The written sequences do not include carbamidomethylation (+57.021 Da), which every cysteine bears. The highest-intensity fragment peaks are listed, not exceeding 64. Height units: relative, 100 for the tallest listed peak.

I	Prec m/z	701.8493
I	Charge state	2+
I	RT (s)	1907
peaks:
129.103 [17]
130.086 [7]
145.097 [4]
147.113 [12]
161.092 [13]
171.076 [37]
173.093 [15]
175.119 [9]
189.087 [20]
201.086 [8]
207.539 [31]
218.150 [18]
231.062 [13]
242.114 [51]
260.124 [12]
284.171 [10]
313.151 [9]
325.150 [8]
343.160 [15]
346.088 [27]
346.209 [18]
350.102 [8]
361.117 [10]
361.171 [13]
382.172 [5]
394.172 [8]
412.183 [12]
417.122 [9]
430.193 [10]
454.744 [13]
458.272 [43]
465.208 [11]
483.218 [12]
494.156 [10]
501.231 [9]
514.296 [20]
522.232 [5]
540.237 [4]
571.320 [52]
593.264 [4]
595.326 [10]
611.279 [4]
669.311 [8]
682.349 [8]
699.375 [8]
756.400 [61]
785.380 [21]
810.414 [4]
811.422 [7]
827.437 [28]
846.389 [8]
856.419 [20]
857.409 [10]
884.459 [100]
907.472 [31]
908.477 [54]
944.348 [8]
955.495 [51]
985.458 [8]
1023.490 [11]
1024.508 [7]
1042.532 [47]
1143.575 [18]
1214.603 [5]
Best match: STATSAGAGQGPAGAAK
Reliability: 99%
Runners-up: none found
Modifications: none
Theoretical neutral mass: 1401.6848 Da
Precursor error: -0.6 ppm
Cleavages seen: 13 of 16
Organism: Homo sapiens
Precursor neutral mass: 1401.684 Da
Order taken from the database: S1-T2, P12-A13, G14-A15
Annotated peaks:
- y1-H2O, 129.103
- y1-NH3, 130.086
- internal TA-CO, 145.097
- y1, 147.113
- a2, 161.092
- b2-H2O, 171.076
- internal TA, 173.093
- b2, 189.087
- y2, 218.150
- b3-H2O, 242.114
- b3, 260.124
- b4-H2O, 343.160
- y4, 346.209
- b4, 361.171
- b5-H2O, 430.193
- b6-H2O, 501.231
- y6, 514.296
- y7, 571.320
- y8-NH3, 682.349
- y8, 699.375
- y9, 756.400
- y10-NH3, 810.414
- y10, 827.437
- y11, 884.459
- y12, 955.495
- y13-H2O, 1024.508
- y13, 1042.532
- y14, 1143.575
- y15, 1214.603

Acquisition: The sample originates from Homo sapiens. Sample details: strain: OVISE; material: cultured cells; genotype: ARID1A mutant with tet-inducible wild-type ARID1A; treatment: doxycycline (ARID1A induction); dose: 1 µg/ml; time: 96 h; medium: RPMI 1640 with 10% fetal calf serum. The spectra were recorded with HCD fragmentation.